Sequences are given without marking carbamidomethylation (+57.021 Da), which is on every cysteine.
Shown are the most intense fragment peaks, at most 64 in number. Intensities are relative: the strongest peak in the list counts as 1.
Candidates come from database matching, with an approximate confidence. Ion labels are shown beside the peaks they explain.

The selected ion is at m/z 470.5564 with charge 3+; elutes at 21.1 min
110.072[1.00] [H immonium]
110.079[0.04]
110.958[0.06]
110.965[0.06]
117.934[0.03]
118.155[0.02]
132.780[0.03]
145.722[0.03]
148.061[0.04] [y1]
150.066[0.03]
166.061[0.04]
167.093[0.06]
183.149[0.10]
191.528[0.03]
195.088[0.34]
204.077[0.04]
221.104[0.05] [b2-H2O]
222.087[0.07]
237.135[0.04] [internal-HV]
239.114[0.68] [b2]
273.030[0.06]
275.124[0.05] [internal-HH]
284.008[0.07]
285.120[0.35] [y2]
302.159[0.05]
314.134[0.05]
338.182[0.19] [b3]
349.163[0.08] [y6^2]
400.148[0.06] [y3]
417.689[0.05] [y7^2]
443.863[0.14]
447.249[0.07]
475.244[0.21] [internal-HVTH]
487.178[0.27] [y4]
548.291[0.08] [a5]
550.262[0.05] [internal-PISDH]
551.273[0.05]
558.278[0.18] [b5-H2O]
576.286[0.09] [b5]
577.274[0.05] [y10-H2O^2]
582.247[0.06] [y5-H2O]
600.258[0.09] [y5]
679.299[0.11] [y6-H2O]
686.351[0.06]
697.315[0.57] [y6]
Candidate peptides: {"THVTHHPISDHE": "toss-up", "THVTHHPLSDHE": "toss-up"}

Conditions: This sample is of Homo sapiens origin. For these spectra the fragmentation method was HCD.